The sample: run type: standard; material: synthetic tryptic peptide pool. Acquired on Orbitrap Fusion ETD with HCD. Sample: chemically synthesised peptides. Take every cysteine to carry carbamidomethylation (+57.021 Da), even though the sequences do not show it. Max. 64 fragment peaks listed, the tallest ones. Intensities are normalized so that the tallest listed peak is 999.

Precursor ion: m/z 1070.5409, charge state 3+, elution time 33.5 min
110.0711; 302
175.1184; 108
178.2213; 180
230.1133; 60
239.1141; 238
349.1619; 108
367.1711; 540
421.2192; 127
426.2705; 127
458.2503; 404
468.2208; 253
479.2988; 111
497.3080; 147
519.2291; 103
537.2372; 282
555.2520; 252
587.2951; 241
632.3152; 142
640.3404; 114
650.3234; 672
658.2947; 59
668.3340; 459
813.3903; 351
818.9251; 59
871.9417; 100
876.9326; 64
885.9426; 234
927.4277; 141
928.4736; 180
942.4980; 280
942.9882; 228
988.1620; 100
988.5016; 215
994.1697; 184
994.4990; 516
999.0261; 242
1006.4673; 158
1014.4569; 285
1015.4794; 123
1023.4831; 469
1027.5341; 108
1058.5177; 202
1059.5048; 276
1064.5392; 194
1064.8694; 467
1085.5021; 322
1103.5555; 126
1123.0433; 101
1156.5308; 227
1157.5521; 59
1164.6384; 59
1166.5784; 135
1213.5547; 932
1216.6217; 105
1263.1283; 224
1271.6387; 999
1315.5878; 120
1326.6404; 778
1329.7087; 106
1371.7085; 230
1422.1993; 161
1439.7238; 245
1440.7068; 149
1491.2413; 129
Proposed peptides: {"TQHTSLPLSKAPENEHLLGAASNPEEPWR": "confident"}
Theoretical neutral mass: 3208.5901 Da; Share of listed intensity explained: 82%; Bond coverage: 19 of 28; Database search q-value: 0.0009; Residues the ladder does not order: T1-Q2, P7-L8, K10-A11, P12-H16, P24-E25, P27-W28
Peak labels: 175.1184 y1, 458.2503 y3, 587.2951 y4, 813.3903 y6, 927.4277 y7, 1014.4569 y8, 1085.5021 y9, 1156.5308 y10, 1213.5547 y11, 1326.6404 y12, 1439.7238 y13, 1023.4831 y18++, 1123.0433 y20++, 1166.5784 y21++, 1271.6387 y23++, 1371.7085 y25++, 1422.1993 y26++, 994.1697 y27+++, 230.1133 b2, 367.1711 b3, 468.2208 b4, 555.2520 b5, 668.3340 b6, 1164.6384 b11, 885.9426 b16++, 942.4980 b17++, 999.0261 b18++, 1027.5341 b19++, 1157.5521 y21-H2O++, 1263.1283 y23-NH3++, 349.1619 b3-H2O, 537.2372 b5-H2O, 650.3234 b6-H2O, 876.9326 b16-H2O++, 640.3404 a6, 1064.5392 precursor-H2O+++, 1064.8694 precursor-NH3+++, 239.1141 int. HT, 426.2705 int. PLSK, 497.3080 int. PLSKA, 110.0711 Imm-H, 942.9882 b17++ isotope, 994.4990 y27+++ isotope, 1440.7068 y13 isotope